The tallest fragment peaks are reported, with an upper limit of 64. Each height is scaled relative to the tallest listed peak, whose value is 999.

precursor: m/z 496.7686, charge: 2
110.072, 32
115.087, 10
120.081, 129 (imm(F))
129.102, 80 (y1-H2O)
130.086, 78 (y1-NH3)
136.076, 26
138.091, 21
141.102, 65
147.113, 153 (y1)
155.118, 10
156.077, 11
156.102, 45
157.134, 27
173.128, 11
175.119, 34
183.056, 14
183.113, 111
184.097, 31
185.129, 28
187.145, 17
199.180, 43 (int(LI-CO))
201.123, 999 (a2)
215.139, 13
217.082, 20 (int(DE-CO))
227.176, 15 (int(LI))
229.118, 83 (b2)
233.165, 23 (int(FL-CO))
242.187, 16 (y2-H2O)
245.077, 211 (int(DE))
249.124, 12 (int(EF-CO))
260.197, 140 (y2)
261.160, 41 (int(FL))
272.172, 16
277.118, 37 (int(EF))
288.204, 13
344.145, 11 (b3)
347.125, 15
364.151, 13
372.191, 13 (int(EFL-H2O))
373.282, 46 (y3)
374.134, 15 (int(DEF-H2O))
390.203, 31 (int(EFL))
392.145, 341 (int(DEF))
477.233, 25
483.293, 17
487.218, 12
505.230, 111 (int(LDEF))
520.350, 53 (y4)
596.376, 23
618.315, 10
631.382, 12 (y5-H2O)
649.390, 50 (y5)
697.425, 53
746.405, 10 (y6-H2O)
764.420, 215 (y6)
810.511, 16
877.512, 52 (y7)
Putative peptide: DLDEFLIK - high
Precursor error: +0.0 ppm
Intensity explained: 81%
Backbone bonds with an ion: 7 of 7
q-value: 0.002
Specificity: one end was not made by the enzyme
Order not shown by the fragments: none

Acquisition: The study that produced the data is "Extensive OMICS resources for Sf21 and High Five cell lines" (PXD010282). Species in the dataset: Spodoptera frugiperda and Trichoplusia ni. Recorded for this sample: strain: Sf21; material: cells; extract: tryptic peptides, high pH reversed-phase prefractionated; method: MaxQuant Andromeda peak list, HCD FTMS. Proteins were cut into peptides with trypsin. Fragment peaks have been charge-reduced to 1+ wherever their charge could be determined.